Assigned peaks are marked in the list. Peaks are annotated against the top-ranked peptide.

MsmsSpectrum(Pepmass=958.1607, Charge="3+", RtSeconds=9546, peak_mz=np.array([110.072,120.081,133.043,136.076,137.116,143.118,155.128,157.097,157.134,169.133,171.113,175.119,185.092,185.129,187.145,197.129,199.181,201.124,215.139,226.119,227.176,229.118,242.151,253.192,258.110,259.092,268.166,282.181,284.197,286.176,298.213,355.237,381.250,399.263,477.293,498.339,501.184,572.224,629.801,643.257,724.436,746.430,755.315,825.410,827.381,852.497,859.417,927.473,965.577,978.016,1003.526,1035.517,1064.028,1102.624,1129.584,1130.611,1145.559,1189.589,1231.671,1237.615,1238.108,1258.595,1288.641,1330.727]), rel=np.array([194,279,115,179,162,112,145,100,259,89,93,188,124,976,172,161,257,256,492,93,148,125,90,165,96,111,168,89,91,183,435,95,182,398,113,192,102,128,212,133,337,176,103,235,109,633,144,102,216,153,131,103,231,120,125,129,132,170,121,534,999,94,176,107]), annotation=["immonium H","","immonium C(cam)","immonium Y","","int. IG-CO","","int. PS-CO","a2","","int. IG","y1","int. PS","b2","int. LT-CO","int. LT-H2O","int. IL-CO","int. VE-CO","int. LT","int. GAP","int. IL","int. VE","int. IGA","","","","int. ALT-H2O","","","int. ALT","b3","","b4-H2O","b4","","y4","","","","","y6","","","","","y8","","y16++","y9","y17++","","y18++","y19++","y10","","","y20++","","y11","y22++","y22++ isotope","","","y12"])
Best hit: LALTPSYGDTYTC(+57.02)VVEHIGAPEPILR [secure]
Chemical formula: C129H202N32O40S | Intensity explained: 72% | Bond coverage: 16 of 25 | Measured neutral mass: 2871.460 Da

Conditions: The material is from Homo sapiens. The sample: material: formalin-fixed paraffin-embedded tumor tissue; clinical group: diffuse large B-cell lymphoma; mixed: patient tumor and super-SILAC cell line standard; extract: tryptic peptides, strong anion exchange fractionation. Fragmented by HCD.